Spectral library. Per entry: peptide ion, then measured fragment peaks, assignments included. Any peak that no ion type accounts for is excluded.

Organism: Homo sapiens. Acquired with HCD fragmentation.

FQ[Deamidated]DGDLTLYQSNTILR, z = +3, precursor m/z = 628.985
136.076|100 [immonium Y]
120.081|50 [immonium F]
831.466|43 [y7]
703.417|42 [y6]
994.540|24 [y8]
175.120|23 [y1]
101.072|18 [immonium Q]
249.123|15 [a2]
814.453|15 [y7-NH3]
760.320|10 [b7-H2O]
277.119|10 [b2]
616.379|10 [y5]
778.330|8 [b7]
288.203|8 [y2]
564.195|5 [b5]
407.232|4 [y7-H2O^2]
Conf.: 0.99

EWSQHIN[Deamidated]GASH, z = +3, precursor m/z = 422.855
110.072|100 [immonium H]
156.077|87 [y1]
486.193|46 [y5]
368.672|41 [y7^2]
353.155|28 [y4-H2O]
599.278|27 [y6]
243.109|25 [y2]
476.219|25 [y9^2]
371.166|23 [y4]
225.099|19 [y2-H2O]
159.091|18 [immonium W]
298.119|16 [b2-H2O]
223.155|16 [int HI-CO]
736.338|14 [y7]
251.151|11 [int HI]
216.098|10 [int SQ]
581.267|10 [y6-H2O]
468.189|9 [y5-H2O]
102.055|7 [a1]
469.172|7 [y5-NH3]
288.134|7 [a2]
466.242|4 [int SQHI]
Conf.: 0.99

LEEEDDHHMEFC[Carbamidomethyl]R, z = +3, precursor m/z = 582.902
215.139|100 [a2]
752.783|74 [y11^2]
742.300|63 [y5]
243.134|54 [b2]
879.359|53 [y6]
743.778|48 [y11-H2O^2]
808.801|37 [y12-H2O^2+i]
817.302|37 [y12^2]
508.715|37 [y7^2]
611.260|34 [y4]
808.298|26 [y12-H2O^2]
482.218|25 [y3]
688.760|21 [y10^2+i]
623.739|20 [y9^2]
175.119|19 [y1]
440.181|16 [y6^2]
688.258|15 [y10^2]
241.082|11 [int EE-H2O]
275.125|10 [int HH]
566.230|9 [y8^2]
1016.414|4 [y7]
679.260|4 [y10-H2O^2]
335.149|4 [y2]
318.121|3 [y2-NH3]
259.092|3 [int EE]
614.733|3 [y9-H2O^2]
253.093|3 [int DH]
158.092|3 [y1-NH3]
Conf.: 0.99

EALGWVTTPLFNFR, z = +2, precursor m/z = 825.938
995.530|100 [y8]
1094.596|85 [y9]
793.438|64 [y6]
159.092|27 [immonium W]
894.489|27 [y7]
201.087|25 [b2]
296.161|19 [b3-H2O]
1280.684|19 [y10]
244.108|18 [int GW]
357.192|13 [int LGW]
529.274|13 [a5]
120.081|12 [immonium F]
557.273|12 [b5]
539.267|6 [b5-H2O]
656.341|6 [b6]
628.342|5 [a6]
173.092|5 [a2]
175.119|5 [y1]
353.182|5 [b4-H2O]
242.148|5 [int ALG]
436.231|4 [y3]
216.113|3 [int GW-CO]
185.128|3 [int AL]
183.076|2 [b2-H2O]
Conf.: 0.99

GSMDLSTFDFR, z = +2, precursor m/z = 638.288
322.187|100 [y2]
772.361|68 [y6]
1000.471|31 [y8]
885.449|29 [y7]
685.329|29 [y5]
247.074|21 [int MD]
175.119|18 [y1]
120.081|16 [immonium F]
391.129|16 [b4]
201.123|8 [int LS]
258.091|8 [b3-H2O]
437.213|6 [y3]
584.283|6 [y4]
229.118|5 [int DL]
201.069|5 [int SM-H2O]
334.106|5 [int SMD]
373.118|5 [b4-H2O]
305.159|4 [y2-NH3]
145.061|4 [b2]
183.113|4 [int LS-H2O]
219.080|4 [int SM]
117.067|3 [a2]
Conf.: 0.99